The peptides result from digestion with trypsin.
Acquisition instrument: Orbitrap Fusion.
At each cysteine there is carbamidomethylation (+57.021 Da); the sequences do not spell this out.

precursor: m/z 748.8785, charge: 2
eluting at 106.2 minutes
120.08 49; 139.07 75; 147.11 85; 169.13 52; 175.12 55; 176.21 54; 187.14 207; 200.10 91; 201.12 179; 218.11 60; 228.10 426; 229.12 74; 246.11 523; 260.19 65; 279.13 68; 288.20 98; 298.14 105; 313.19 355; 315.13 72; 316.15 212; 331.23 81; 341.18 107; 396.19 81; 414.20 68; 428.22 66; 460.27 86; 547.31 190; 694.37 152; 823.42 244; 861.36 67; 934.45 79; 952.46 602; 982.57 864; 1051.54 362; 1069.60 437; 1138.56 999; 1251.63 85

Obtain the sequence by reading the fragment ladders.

Taking the precursor at m/z 748.8785 with its charge of 2+, we get a neutral mass of 1495.742 Da.

y series, C-terminal end first, starting from the mass of water plus a proton (19.018):
y1 147.11: +128.09 = K
y2 260.19: +113.08 = L/I
y3 331.23: +71.04 = A
y4 460.27: +129.04 = E
y5 547.31: +87.04 = S
y6 694.37: +147.06 = F
y7 823.42: +129.05 = E
y8 952.46: +129.04 = E
y9 1051.54: +99.08 = V
y10 1138.56: +87.02 = S
y11 1251.63: +113.07 = L/I
Delta mass, final y ion to intact peptide (MH+): 245.12 = a gap of unknown composition

Reading, N- to C-terminus: <245.12>LSVEEFSEALK (unresolved stretches are given as masses). I and L are not distinguished.

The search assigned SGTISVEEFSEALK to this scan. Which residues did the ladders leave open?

SGT accounts for the 245.12 gap (calc. 245.101).
Its calculated mass is 1495.741 Da, and the precursor gives 1495.742.

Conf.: almost certain
Marked peaks:
- F immonium, 120.08
- y1, 147.11
- internal IS, 201.12
- a3, 218.11
- b3-H2O, 228.10
- internal VE, 229.12
- b3, 246.11
- y2, 260.19
- internal SVE-H2O, 298.14
- internal SVE, 316.15
- y3, 331.23
- b4-H2O, 341.18
- b5-H2O, 428.22
- y4, 460.27
- y5, 547.31
- y6, 694.37
- y7, 823.42
- y8-H2O, 934.45
- y8, 952.46
- y9, 1051.54
- y10, 1138.56
- y11, 1251.63